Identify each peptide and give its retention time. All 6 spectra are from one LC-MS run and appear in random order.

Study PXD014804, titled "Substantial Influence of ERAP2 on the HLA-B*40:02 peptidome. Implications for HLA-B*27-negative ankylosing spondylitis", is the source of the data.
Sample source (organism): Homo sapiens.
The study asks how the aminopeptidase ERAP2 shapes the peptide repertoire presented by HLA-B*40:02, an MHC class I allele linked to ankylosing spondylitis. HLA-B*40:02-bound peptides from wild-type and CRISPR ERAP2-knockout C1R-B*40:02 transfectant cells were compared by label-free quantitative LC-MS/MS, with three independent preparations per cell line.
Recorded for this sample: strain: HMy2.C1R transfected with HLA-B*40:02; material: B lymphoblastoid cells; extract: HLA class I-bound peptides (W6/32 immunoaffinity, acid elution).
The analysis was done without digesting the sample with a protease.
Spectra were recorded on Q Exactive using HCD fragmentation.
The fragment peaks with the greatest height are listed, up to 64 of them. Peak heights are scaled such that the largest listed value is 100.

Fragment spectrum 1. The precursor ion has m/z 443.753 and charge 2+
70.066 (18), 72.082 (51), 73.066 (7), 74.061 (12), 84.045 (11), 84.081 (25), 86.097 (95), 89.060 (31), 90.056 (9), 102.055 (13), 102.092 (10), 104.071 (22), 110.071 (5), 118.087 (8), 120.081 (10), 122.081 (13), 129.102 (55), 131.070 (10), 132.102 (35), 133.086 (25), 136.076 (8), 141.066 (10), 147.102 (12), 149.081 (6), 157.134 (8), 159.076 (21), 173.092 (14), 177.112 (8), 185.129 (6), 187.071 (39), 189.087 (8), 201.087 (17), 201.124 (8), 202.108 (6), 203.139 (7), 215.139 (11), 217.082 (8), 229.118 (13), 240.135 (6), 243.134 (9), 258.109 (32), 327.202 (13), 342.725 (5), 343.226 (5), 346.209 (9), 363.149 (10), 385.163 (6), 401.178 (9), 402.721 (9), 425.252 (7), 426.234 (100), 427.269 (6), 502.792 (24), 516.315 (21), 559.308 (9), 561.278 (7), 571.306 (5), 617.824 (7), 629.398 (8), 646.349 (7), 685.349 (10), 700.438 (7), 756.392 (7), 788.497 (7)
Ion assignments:
imm E-H2O: 84.045
imm K-NH3: 84.081
imm L/I: 86.097
y1: 90.056
imm E: 102.055
a2: 159.076
b2: 187.071
y2-NH3: 201.087
b3: 258.109
y3: 346.209
internal GLKQ: 427.269
y5: 516.315
y6: 629.398
y7: 700.438
Proposed peptides: {"GEALGLKQA": "confident, 99%"}
tR = 40.4 min

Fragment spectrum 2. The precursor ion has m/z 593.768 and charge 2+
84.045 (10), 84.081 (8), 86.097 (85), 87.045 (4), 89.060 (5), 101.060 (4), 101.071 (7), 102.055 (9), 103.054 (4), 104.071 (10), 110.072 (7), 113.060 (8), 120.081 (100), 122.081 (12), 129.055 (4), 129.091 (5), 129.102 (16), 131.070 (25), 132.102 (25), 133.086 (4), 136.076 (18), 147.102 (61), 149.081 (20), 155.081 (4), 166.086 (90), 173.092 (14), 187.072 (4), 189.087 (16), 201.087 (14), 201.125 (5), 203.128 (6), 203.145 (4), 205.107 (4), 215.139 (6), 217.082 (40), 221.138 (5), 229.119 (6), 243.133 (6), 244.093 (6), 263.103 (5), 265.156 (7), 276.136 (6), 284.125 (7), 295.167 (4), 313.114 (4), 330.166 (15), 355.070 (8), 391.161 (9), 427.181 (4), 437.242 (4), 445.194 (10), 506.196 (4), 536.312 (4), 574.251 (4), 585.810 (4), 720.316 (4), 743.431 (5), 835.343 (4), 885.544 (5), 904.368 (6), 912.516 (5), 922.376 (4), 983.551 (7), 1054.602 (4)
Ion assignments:
imm E-H2O: 84.045
imm L/I: 86.097
imm Q: 101.071
imm E: 102.055
imm F: 120.081
y1: 166.086
a2: 189.087
internal LD-CO: 201.125
internal EL-CO: 215.139
b2: 217.082
internal LD: 229.119
internal EL: 243.133
internal QD: 244.093
internal DF: 263.103
y2: 265.156
internal FQ: 276.136
b3: 330.166
internal DFQ: 391.161
b4-H2O: 427.181
b4: 445.194
b5-H2O: 574.251
b6: 720.316
b7: 835.343
b8-H2O: 904.368
b8: 922.376
Proposed peptides: {"SELDFQDSVF": "confident, 99%"}
tR = 94.2 min

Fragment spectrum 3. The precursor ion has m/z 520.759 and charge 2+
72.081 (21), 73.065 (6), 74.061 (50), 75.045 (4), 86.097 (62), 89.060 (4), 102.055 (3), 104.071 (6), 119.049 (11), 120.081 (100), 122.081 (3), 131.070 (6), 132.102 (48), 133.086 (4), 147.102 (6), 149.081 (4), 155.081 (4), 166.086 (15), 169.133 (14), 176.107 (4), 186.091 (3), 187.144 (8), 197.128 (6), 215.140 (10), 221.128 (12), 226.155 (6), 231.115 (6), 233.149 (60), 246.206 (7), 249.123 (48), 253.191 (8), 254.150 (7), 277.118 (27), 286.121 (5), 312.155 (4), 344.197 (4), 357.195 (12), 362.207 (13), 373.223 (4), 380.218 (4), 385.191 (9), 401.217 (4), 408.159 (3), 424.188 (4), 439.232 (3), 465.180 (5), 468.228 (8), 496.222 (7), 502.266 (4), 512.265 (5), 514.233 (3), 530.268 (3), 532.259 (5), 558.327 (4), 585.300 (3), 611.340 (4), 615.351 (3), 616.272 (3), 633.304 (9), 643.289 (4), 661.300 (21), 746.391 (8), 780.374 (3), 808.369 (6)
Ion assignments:
imm V: 72.081
imm T: 74.061
imm L/I: 86.097
imm E: 102.055
imm F: 120.081
y1: 132.102
internal GP: 155.081
internal PV-CO: 169.133
internal PV: 197.128
y2-H2O: 215.140
y2: 233.149
a2: 249.123
internal GPV: 254.150
b2: 277.118
internal MGP: 286.121
internal PVF: 344.197
y3-H2O: 362.207
y3: 380.218
internal MGPV: 385.191
internal GPVF: 401.217
b3: 408.159
b4: 465.180
y5-H2O: 558.327
y6-H2O: 615.351
a6: 633.304
b6-H2O: 643.289
b6: 661.300
y7-H2O: 746.391
a7: 780.374
b7: 808.369
Proposed peptides: {"FEMGPVFTL": "confident, 99%"}
tR = 110.8 min

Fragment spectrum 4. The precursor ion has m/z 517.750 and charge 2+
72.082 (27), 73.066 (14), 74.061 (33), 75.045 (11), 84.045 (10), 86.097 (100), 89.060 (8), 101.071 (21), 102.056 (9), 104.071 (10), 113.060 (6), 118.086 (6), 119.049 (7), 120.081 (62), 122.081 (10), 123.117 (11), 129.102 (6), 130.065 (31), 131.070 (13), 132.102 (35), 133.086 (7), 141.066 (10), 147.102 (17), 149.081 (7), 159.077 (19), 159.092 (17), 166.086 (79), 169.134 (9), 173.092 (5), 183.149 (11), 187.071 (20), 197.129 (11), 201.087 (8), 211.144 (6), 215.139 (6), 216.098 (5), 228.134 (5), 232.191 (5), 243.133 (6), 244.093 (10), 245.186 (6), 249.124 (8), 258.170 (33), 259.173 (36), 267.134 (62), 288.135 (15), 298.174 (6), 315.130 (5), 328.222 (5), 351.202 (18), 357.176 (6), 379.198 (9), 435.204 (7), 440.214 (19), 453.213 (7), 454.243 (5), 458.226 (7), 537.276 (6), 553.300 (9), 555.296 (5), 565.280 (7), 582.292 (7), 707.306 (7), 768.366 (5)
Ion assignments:
imm T: 74.061
imm E-H2O: 84.045
imm L/I: 86.097
imm Q: 101.071
imm E: 102.056
imm F: 120.081
a2: 159.077
imm W: 159.092
y1: 166.086
internal PI-CO: 183.149
b2: 187.071
internal PI: 211.144
y2-H2O: 249.124
y2: 267.134
internal WT: 288.135
b3: 315.130
y3-H2O: 435.204
y3: 453.213
internal GPIW: 454.243
b6: 582.292
b7: 768.366
Proposed peptides: {"GEQGPIWTF": "confident, 99%"}
tR = 97.7 min

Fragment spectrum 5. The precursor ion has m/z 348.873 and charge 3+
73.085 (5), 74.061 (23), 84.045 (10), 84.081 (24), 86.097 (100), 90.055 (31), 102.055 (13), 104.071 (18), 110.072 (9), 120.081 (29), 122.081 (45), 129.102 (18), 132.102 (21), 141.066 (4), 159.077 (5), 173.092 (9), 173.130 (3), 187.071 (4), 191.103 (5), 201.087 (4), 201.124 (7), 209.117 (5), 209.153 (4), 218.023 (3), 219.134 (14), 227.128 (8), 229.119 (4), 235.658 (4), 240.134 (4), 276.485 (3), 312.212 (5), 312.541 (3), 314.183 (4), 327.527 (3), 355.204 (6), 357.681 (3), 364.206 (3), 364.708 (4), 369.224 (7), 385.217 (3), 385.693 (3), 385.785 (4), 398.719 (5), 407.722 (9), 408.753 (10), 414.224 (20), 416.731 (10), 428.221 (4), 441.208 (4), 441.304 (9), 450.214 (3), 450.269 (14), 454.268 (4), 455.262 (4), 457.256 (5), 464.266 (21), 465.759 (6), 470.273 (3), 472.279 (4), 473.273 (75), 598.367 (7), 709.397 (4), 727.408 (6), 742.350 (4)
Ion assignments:
imm E-H2O: 84.045
imm K-NH3: 84.081
imm L/I: 86.097
imm E: 102.055
y1: 132.102
a2: 201.124
y2: 219.134
b2: 229.119
b3: 385.217
y7²⁺: 408.753
b8²⁺: 457.256
y8-H2O²⁺: 464.266
internal ERIA: 470.273
y8²⁺: 473.273
Proposed peptides: {"VERIAKESL": "confident, 99%"}
tR = 36.6 min

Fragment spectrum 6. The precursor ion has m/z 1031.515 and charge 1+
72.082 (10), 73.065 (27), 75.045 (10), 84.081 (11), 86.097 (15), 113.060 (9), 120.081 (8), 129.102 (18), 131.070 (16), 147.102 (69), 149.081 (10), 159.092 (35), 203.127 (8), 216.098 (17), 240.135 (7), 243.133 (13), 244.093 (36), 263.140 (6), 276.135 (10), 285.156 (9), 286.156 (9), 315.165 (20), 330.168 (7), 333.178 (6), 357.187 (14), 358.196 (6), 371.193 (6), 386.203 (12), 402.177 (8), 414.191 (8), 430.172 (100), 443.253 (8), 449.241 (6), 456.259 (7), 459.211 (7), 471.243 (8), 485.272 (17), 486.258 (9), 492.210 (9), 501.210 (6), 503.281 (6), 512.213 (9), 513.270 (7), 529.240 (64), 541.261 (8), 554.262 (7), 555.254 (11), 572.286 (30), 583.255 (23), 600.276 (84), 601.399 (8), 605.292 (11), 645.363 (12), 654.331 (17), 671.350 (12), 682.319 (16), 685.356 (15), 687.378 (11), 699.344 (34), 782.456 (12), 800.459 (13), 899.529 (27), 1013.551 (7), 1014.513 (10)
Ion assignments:
imm V: 72.082
imm W: 159.092
a2: 216.098
b2: 244.093
internal AVN: 285.156
internal WV: 286.156
y3-H2O: 315.165
y3: 333.178
internal AVNT: 386.203
a3: 402.177
b3: 430.172
internal WVAV: 456.259
y5-H2O: 485.272
y5-NH3: 486.258
y5: 503.281
b4-NH3: 512.213
b4: 529.240
a5: 572.286
b5-NH3: 583.255
b5: 600.276
a6: 671.350
b6-NH3: 682.319
b6: 699.344
Proposed peptides: {"NEWVAVNTV": "confident, 99%"}
tR = 74.2 min